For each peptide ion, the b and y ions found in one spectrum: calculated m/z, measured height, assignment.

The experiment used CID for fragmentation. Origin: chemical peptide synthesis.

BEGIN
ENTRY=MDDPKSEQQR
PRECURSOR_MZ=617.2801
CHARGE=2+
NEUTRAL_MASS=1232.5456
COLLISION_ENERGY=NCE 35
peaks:
[362.102,0.066] [b3]
[388.206,0.054] [y6^2+]
[431.236,0.052] [y3]
[436.733,1.000] [y7^2+]
[494.246,0.078] [y8^2+]
[560.279,0.068] [y4]
[647.311,0.243] [y5]
[775.406,0.018] [y6]
[872.458,0.190] [y7]
[1059.441,0.019] [b9]
[1102.512,0.027] [y9]
END

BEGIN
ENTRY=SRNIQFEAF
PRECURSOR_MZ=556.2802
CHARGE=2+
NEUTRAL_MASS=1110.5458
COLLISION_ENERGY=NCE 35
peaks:
[166.086,0.108] [y1]
[236.137,0.002] [b4^2+]
[237.123,0.172] [y2]
[244.140,0.010] [b2]
[300.167,0.001] [b5^2+]
[358.183,0.008] [b3]
[366.166,0.055] [y3]
[373.701,0.010] [b6^2+]
[438.222,0.063] [b7^2+]
[471.267,0.066] [b4]
[473.741,1.000] [b8^2+]
[513.234,0.214] [y4]
[599.326,0.299] [b5]
[641.293,0.038] [y5]
[746.394,0.167] [b6]
[754.377,0.004] [y6]
[868.420,0.015] [y7]
[875.437,0.359] [b7]
[946.474,0.369] [b8]
[1024.521,0.001] [y8]
END

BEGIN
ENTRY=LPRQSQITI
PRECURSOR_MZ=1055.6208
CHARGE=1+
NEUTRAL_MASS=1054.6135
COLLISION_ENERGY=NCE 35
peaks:
[346.234,0.004] [y3]
[367.245,0.057] [b3]
[495.304,0.016] [b4]
[561.324,0.009] [y5]
[582.336,0.040] [b5]
[689.383,0.008] [y6]
[710.394,0.076] [b6]
[823.478,0.053] [b7]
[845.484,0.380] [y7]
[924.526,0.145] [b8]
[942.537,1.000] [y8]
END

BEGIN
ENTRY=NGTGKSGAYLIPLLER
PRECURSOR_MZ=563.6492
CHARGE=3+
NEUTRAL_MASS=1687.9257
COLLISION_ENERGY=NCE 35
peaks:
[172.072,0.002] [b2]
[175.119,0.003] [y1]
[273.119,0.005] [b3]
[273.138,0.005] [b6^2+]
[304.162,0.015] [y2]
[314.195,0.268] [y5^2+]
[330.141,0.002] [b4]
[337.167,0.001] [b8^2+]
[370.737,0.040] [y6^2+]
[417.246,0.033] [y3]
[418.698,0.018] [b9^2+]
[427.279,0.009] [y7^2+]
[458.236,0.020] [b5]
[475.241,0.321] [b10^2+]
[508.811,0.025] [y8^2+]
[530.330,0.029] [y4]
[531.783,0.570] [b11^2+]
[544.329,0.008] [y9^2+]
[545.268,0.011] [b6]
[580.309,0.007] [b12^2+]
[602.289,0.001] [b7]
[616.356,0.001] [y11^2+]
[627.382,1.000] [y5]
[636.851,0.014] [b13^2+]
[673.326,0.012] [b8]
[680.403,0.002] [y12^2+]
[693.393,0.031] [b14^2+]
[708.914,0.025] [y13^2+]
[740.466,0.068] [y6]
[757.914,0.010] [b15^2+]
[759.438,0.022] [y14^2+]
[787.949,0.007] [y15^2+]
[836.390,0.028] [b9]
[853.551,0.014] [y7]
[949.474,0.159] [b10]
[1016.614,0.001] [y8]
[1062.558,0.083] [b11]
[1159.611,0.001] [b12]
[1272.695,0.001] [b13]
END

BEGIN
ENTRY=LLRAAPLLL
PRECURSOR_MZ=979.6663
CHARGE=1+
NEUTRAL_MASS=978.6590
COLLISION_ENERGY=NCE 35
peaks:
[358.270,0.004] [y3]
[383.277,0.139] [b3]
[454.314,0.073] [b4]
[455.323,0.165] [y4]
[525.351,0.124] [b5]
[526.360,0.027] [y5]
[597.397,0.010] [y6]
[622.404,0.013] [b6]
[735.488,0.129] [b7]
[753.498,0.093] [y7]
[848.572,0.401] [b8]
[866.582,1.000] [y8]
END

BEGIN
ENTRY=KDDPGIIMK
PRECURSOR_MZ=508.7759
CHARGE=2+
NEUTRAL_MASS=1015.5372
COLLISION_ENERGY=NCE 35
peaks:
[147.113,0.019] [y1]
[244.129,0.046] [b2]
[257.119,0.008] [b5^2+]
[278.153,0.073] [y2]
[281.175,0.003] [y5^2+]
[359.156,0.492] [b3]
[370.203,0.017] [b7^2+]
[387.215,0.020] [y7^2+]
[391.237,0.079] [y3]
[456.209,0.049] [b4]
[513.230,0.010] [b5]
[561.343,0.023] [y5]
[626.314,0.063] [b6]
[658.396,1.000] [y6]
[739.398,0.086] [b7]
[773.423,0.160] [y7]
[870.439,0.121] [b8]
[888.450,0.416] [y8]
END

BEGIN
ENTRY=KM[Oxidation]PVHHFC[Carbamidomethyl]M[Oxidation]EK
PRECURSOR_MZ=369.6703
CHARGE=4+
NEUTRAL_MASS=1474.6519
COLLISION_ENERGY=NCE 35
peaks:
[138.572,0.008] [b2^2+]
[138.581,0.008] [y2^2+]
[147.113,0.140] [y1]
[187.099,0.015] [b3^2+]
[212.099,0.039] [y3^2+]
[249.464,0.040] [b6^3+]
[276.138,0.191] [b2]
[276.155,0.191] [y2]
[292.114,0.865] [y4^2+]
[305.163,0.025] [b5^2+]
[335.474,0.124] [y7^3+]
[351.830,1.000] [b8^3+]
[365.649,0.183] [y5^2+]
[373.190,0.007] [b3]
[400.842,0.123] [b9^3+]
[400.848,0.123] [y9^3+]
[423.191,0.654] [y3]
[434.178,0.290] [y6^2+]
[447.226,0.103] [b7^2+]
[449.860,0.311] [y10^3+]
[472.259,0.027] [b4]
[502.707,0.836] [y7^2+]
[527.242,0.048] [b8^2+]
[552.242,0.039] [y8^2+]
[583.221,0.191] [y4]
[600.759,0.070] [b9^2+]
[600.768,0.070] [y9^2+]
[609.318,0.063] [b5]
[730.290,0.037] [y5]
END

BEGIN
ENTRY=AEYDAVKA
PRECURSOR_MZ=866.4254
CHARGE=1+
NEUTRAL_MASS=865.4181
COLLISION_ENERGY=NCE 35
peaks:
[317.218,0.065] [y3]
[364.150,0.135] [b3]
[388.255,0.120] [y4]
[479.177,0.181] [b4]
[503.282,0.066] [y5]
[550.214,0.524] [b5]
[649.283,1.000] [b6]
[666.346,0.370] [y6]
[777.378,0.437] [b7]
[795.388,0.130] [y7]
END

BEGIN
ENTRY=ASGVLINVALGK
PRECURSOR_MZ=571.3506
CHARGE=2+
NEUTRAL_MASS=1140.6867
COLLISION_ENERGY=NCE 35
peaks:
[204.134,0.129] [y2]
[216.098,0.027] [b3]
[301.187,0.001] [y6^2+]
[315.166,0.253] [b4]
[317.218,0.223] [y3]
[388.255,0.133] [y4]
[414.271,0.020] [y8^2+]
[428.250,0.319] [b5]
[463.805,0.011] [y9^2+]
[487.324,0.062] [y5]
[492.316,0.097] [y10^2+]
[535.832,0.034] [y11^2+]
[541.334,0.231] [b6]
[601.367,0.407] [y6]
[655.377,0.026] [b7]
[714.451,0.710] [y7]
[754.446,0.073] [b8]
[825.483,0.204] [b9]
[827.535,1.000] [y8]
[926.603,0.034] [y9]
[938.567,0.275] [b10]
[983.625,0.118] [y10]
[995.588,0.026] [b11]
[1070.657,0.002] [y11]
END

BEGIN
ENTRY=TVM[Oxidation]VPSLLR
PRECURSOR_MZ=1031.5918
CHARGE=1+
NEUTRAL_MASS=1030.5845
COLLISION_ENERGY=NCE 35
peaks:
[401.287,0.193] [y3]
[447.227,0.209] [b4]
[488.319,0.025] [y4]
[544.280,0.034] [b5]
[585.372,0.827] [y5]
[684.440,1.000] [y6]
[744.396,0.186] [b7]
[831.476,0.158] [y7]
[857.480,0.453] [b8]
[930.544,0.271] [y8]
END